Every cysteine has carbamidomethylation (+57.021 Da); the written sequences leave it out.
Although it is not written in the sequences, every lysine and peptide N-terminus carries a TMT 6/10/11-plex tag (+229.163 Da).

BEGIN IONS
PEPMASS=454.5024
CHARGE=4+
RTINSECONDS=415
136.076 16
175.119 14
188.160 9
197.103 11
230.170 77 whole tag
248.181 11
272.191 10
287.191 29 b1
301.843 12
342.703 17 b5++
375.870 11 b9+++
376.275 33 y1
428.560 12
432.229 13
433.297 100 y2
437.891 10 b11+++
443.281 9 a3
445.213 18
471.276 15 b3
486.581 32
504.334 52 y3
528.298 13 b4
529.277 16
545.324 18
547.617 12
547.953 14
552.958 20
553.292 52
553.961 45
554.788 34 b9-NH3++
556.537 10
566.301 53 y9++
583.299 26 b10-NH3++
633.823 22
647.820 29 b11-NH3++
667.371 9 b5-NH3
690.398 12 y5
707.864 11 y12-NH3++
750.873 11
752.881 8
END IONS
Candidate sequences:
1. GPSGRP[+15.9949]GRDGEAGK, 70%
Measured neutral mass: 1813.980 Da

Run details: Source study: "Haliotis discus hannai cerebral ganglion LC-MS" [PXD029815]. The sample comes from Haliotis discus hannai. Sample details: run type: fraction series; material: cerebral ganglion; time of day: 00:00 (group D) and 12:00 (group L) mixed in TMT set. The protease here was trypsin. The instrument in this experiment was LTQ FT; ions were fragmented by HCD.